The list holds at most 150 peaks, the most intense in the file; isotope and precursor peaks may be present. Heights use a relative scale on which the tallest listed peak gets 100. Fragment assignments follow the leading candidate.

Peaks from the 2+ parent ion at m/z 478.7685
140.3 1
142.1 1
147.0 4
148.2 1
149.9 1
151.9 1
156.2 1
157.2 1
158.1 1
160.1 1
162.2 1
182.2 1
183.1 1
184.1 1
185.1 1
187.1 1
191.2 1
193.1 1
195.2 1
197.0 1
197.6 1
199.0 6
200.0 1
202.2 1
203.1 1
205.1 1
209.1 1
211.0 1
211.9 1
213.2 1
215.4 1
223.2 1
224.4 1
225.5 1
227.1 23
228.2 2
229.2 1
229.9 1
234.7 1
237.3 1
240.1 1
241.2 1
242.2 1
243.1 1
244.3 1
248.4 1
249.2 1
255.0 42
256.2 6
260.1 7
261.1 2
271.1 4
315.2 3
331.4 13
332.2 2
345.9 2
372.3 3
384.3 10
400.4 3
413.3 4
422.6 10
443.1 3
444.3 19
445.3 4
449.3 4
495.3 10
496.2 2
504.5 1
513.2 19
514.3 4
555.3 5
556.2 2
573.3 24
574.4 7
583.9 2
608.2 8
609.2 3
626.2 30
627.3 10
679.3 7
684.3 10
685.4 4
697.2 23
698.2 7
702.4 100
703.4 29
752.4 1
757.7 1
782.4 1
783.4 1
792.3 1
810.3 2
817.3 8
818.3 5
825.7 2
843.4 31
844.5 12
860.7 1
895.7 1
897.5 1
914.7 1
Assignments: 147.0 = y1; 260.1 = y2; 331.4 = y3; 444.3 = y4; 573.3 = y5; 702.4 = y6; 817.3 = y7; 255.0 = b2; 384.3 = b3; 513.2 = b4; 626.2 = b5; 697.2 = b6; 555.3 = y5-H2O; 684.3 = y6-H2O; 495.3 = b4-H2O; 608.2 = b5-H2O; 679.3 = b6-H2O; 227.1 = a2; 445.3 = y4 13C; 496.2 = b4-H2O 13C; 514.3 = b4 13C; 556.2 = y5-H2O 13C; 574.4 = y5 13C; 609.2 = b5-H2O 13C; 627.3 = b5 13C; 698.2 = b6 13C; 703.4 = y6 13C; 818.3 = y7 13C
Top hit: (+26)-IDEELALK, possible

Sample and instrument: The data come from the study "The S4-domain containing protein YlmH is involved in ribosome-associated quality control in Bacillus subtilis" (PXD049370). Species: Bacillus subtilis subsp. subtilis str. 168. Conditions of this sample: strain: 168; material: cells; medium: LB; extract: anti-FLAG affinity pull-down, in-gel tryptic digest. Peptides were produced with trypsin as the protease. For these measurements the instrument was Q Exactive Plus. The fragment scans are low resolution (about ±0.5 m/z).